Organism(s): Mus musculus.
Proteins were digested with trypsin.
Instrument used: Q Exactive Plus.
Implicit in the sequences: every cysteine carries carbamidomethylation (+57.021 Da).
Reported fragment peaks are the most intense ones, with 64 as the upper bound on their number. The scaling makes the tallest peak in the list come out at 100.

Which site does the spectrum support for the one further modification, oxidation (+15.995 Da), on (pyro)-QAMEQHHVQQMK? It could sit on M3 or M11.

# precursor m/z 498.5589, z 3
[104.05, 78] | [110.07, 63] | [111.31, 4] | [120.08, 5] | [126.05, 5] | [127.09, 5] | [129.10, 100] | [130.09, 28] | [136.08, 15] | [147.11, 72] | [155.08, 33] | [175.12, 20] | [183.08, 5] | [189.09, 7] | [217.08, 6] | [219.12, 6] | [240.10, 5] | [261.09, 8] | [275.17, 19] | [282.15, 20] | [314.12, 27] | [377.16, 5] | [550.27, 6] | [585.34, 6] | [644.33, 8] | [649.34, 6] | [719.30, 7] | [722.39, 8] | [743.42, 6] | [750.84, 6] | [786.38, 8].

Site = M11; peptide = (pyro)-QAMEQHHVQQM(ox)K. What is seen for b3 at 314.12, y4 at 550.27 and y6 at 786.38 fits M11 and does not fit M3.

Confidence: 0.98
What each peak is:
- 104.05: imm(M)
- 110.07: imm(H)
- 129.10: y1-H2O
- 130.09: y1-NH3
- 147.11: y1
- 155.08: a2
- 183.08: b2
- 261.09: int(ME)
- 314.12: b3
- 550.27: y4
- 585.34: y5-CH4SO
- 649.34: y5
- 786.38: y6